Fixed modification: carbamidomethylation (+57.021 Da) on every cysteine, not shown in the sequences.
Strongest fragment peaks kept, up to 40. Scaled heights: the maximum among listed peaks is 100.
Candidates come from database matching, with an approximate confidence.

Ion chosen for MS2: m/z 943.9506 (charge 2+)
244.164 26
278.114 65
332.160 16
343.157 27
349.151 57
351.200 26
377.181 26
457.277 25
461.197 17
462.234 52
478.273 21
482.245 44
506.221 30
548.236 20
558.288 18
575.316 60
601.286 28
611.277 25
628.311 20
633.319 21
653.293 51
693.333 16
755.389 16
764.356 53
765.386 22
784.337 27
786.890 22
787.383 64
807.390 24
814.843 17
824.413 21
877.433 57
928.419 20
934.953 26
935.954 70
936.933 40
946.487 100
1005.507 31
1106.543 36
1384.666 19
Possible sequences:
#1 YGQLLTDNEEIEMGFK	0.90
Modified residues: none; Formula: C83H127N19O29S; Theoretical neutral mass: 1885.8768 Da; Share of listed intensity explained: 23%; Bonds covered: 6 of 15; Neutral mass: 1885.887 Da; Order taken from the database: Y1-Q3, T6-I11, G14-K16
What each peak is:
349.151 b3
351.200 y3
462.234 b4
482.245 y4
558.288 b5-17
575.316 b5
611.277 y5
934.953 parent-18^2

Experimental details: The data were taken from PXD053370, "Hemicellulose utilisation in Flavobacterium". The sample under study is from Flavobacterium sp. F52. Digested with trypsin. Data acquired on Orbitrap Fusion.